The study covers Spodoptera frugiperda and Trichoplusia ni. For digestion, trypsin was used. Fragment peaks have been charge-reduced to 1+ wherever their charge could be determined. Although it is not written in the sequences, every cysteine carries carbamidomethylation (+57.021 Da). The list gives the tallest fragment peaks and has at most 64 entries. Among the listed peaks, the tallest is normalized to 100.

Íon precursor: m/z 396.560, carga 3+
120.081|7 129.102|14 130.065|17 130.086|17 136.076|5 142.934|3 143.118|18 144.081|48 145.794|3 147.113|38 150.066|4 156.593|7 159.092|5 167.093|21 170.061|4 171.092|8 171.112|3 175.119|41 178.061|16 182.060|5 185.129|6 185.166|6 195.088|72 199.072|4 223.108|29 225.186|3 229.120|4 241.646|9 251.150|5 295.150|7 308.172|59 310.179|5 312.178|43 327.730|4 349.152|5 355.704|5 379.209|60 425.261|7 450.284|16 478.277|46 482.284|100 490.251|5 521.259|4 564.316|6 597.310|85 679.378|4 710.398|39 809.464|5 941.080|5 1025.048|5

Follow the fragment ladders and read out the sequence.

Converting the precursor at m/z 396.560 (3+) to neutral mass gives 1186.658 Da.

The y ladder begins at 19.018 (water plus a proton) and is read from the C-terminus:
y1 175.119: +156.101 = R
y2 312.178: +137.059 = H
y3 425.261: +113.083 = L/I
y4 482.284: +57.023 = G
y5 597.310: +115.026 = D
y6 710.398: +113.088 = L/I
y7 809.464: +99.066 = V
Delta (MH+ - last y): 378.20 = a gap, not read here

b series, read from the N-terminus, starting from a proton (1.007):
b2 195.088: +194.081 = a gap, perhaps G + H
b3 308.172: +113.084 = L/I
b4 379.209: +71.037 = A
b5 478.277: +99.068 = V

Together the steps give [gap 194.081]LAVLDGLHR, with each open stretch written as its mass. Leu and Ile weigh the same, so both are written L.

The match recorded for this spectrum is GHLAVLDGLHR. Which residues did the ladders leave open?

GH accounts for the 194.081 gap (calc. 194.080).
Whole peptide: calculated 1186.657 Da, measured 1186.658.

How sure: 99%
Peaks accounted for: 175.12 y1 +R, 312.18 y2 +H, 156.59 y2^2, 425.26 y3 +L, 482.28 y4 +G, 241.65 y4^2, 597.31 y5 +D, 710.40 y6 +L, 355.70 y6^2, 809.46 y7 +V, 195.09 b2 +GH, 308.17 b3 +L, 379.21 b4 +A, 478.28 b5 +V, 295.15 y2-NH3, 167.09 a2, 450.28 a5, 143.12 internal-AV-CO, 171.11 internal-AV, 185.13 internal-LA, 229.12 internal-LD, 251.15 internal-HL